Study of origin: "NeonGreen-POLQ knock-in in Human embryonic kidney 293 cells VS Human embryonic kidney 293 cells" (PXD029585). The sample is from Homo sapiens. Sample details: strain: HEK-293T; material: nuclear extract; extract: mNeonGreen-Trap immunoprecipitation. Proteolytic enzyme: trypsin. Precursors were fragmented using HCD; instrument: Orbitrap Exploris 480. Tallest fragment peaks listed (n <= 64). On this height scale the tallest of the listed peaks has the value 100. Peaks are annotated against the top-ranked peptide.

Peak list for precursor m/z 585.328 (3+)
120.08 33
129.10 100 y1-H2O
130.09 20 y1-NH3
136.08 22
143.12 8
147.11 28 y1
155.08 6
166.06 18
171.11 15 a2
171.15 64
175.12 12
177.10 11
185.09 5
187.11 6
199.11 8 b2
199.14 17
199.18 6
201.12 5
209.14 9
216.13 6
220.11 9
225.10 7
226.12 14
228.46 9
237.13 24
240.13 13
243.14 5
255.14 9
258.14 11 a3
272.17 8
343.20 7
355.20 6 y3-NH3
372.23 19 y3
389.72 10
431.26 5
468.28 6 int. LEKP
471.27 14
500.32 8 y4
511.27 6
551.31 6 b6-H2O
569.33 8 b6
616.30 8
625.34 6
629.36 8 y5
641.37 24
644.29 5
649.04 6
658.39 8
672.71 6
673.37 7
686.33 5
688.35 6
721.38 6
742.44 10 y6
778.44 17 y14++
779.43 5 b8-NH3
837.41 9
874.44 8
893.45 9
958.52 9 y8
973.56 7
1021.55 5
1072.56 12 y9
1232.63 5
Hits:
1. TPSGLLINSELEKPQK	0.99
Modifications: none; Molecular formula: C77H132N20O26; Intensity explained: 37%; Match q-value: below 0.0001; Protein: Histone-lysine N-methyltransferase 2A (KMT2A, Q03164); Position in protein: 314-329; Order not shown by the fragments: T1-P2, S3-L6, S9-E10, P14-Q15